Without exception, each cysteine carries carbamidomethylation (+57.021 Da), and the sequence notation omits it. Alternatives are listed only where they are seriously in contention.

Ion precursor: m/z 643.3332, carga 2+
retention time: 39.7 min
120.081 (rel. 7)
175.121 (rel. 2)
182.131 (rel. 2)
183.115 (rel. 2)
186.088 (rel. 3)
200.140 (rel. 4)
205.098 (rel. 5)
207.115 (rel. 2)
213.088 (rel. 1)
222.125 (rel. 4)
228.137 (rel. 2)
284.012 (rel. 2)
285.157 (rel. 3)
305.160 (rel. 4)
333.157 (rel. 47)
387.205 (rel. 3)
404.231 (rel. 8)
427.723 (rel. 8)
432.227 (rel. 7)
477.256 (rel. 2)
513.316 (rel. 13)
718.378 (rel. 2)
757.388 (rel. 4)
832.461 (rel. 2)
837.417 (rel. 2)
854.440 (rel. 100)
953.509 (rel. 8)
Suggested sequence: FGQVPDQ(+0.98)PAGLR, 0.99
PTMs: deamidation on Q7
Chemical formula: C57H88N16O18
Calculated monoisotopic mass: 1284.6463 Da
Matched intensity: 93%
Cleavages seen: 6 of 11
From protein: Guanine nucleotide-exchange factor SEC12 (PREB, Q9HCU5)
Location: 252-263
Order not shown by the fragments: F1-G2, D6-Q7, P8-L11
Matched peaks:
120.081 imm F
175.121 y(1)
186.088 internal GQ
200.140 internal QV-CO
205.098 b(2)
213.088 internal PD
228.137 internal QV
285.157 internal GQV
305.160 a(3)
333.157 b(3)
404.231 a(4)
427.723 y(8)++
432.227 b(4)
477.256 y(9)++
513.316 y(5)
757.388 y(7)
837.417 y(8)-NH3
854.440 y(8)
953.509 y(9)

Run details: Species of origin: Homo sapiens. Proteins were digested with trypsin. Fragmentation by HCD.